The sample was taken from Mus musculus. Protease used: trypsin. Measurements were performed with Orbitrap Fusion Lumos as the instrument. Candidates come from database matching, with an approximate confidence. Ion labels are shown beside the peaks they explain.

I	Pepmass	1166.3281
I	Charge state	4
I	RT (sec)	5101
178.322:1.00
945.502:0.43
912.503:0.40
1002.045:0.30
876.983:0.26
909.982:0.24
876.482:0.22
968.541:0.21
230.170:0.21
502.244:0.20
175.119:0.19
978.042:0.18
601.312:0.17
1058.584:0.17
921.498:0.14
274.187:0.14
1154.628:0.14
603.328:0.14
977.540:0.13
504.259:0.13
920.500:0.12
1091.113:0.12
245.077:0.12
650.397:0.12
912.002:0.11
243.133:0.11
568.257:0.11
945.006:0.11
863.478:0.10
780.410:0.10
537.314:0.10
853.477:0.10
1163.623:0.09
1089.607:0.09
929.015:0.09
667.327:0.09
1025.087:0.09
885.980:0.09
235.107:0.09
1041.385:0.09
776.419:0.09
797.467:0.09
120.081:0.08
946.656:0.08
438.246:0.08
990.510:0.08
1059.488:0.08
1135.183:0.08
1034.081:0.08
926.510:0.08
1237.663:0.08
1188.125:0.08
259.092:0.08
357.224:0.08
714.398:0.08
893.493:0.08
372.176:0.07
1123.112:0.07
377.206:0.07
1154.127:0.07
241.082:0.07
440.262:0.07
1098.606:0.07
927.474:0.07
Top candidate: no confident match